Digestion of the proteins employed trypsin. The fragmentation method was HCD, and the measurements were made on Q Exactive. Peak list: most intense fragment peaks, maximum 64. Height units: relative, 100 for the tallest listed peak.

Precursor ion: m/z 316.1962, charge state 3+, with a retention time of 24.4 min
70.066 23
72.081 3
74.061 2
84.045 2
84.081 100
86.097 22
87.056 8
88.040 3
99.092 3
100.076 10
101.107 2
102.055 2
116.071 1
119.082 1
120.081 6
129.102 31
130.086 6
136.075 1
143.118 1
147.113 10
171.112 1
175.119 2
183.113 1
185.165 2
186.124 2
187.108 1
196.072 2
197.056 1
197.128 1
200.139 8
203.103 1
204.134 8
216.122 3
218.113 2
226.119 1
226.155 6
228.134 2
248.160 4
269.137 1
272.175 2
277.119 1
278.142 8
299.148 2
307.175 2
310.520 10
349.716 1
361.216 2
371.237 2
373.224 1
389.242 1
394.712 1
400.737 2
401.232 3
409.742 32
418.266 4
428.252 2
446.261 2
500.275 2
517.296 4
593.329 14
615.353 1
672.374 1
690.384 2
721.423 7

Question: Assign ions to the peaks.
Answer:
- 70.066: imm P
- 74.061: y1++
- 84.045: imm E-H2O
- 84.081: imm K-NH3
- 86.097: imm L/I
- 101.107: a1
- 102.055: imm E
- 120.081: imm F
- 129.102: y1-H2O
- 130.086: y1-NH3
- 143.118: internal-LG-CO
- 147.113: y1
- 171.112: internal-LG
- 186.124: y2-H2O
- 187.108: y2-NH3
- 204.134: y2
- 226.155: b2
- 277.119: internal-FE
- 310.520: precursor-NH3+++
- 361.216: y6++
- 373.224: internal-PKF
- 400.737: b7++
- 401.232: y7-NH3++
- 409.742: y7++
- 428.252: y4-H2O
- 446.261: y4
- 593.329: y5
- 615.353: internal-PKFEL
- 672.374: internal-PKFELG
- 721.423: y6

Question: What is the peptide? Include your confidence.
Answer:
  KPKFELGK: 0.99

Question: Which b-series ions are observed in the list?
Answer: b2 and b7.

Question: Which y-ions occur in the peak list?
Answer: y1, y2, y4, y5, y6 and y7.

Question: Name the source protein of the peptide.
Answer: Small ribosomal subunit protein eS1 (RPS3A, P61247), residues 220 to 227.

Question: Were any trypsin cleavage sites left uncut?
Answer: Number missed: 1, directly after K3.